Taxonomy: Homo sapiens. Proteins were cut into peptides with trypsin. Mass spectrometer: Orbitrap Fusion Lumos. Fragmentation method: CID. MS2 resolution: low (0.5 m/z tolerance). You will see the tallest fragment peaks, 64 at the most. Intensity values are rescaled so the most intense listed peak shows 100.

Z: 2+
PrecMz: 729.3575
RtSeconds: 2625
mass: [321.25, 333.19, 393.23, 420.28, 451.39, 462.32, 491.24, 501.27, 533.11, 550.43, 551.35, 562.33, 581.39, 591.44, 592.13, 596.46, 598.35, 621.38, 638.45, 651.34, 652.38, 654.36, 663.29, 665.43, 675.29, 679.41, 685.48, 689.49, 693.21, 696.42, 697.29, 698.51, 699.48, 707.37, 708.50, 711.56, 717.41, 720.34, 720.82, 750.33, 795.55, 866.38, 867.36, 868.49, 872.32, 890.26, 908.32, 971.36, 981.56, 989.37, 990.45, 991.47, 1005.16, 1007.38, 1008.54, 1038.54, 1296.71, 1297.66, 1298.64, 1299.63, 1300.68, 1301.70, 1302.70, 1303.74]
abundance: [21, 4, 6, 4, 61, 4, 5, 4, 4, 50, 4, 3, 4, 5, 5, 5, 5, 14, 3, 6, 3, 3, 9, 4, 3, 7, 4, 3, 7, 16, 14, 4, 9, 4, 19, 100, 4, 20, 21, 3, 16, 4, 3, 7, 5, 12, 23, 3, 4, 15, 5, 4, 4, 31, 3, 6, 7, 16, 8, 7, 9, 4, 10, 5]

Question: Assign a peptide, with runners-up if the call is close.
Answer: MDETDASSAVK[+304.2071] (confident)

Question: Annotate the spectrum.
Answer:
- y_1, 451.39
- y_2, 550.43
- b_10, 1007.38
- b_9, 908.32
- precursor-H2O^2+, 720.34
- y_4, 708.50
- y_5, 795.55
- b_10-H2O, 989.37
- y_3, 621.38
- b_9-H2O, 890.26
- b_6, 663.29
- b_10-H2O 13C, 990.45
- b_5, 592.13
- y_2 13C, 551.35
- y_7, 981.56
- b_10 13C, 1008.54
- b_7, 750.33

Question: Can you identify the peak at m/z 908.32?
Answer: The ion b_9 gives the peak at m/z 908.32; it corresponds to the first 9 residues (MDETDASSA), charge 1+.

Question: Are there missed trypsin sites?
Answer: It has none.

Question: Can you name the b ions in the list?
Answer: b5, b6, b7, b9 and b10.

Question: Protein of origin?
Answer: TAR DNA-binding protein 43 (TARDBP, Q13148), residues 85 to 95.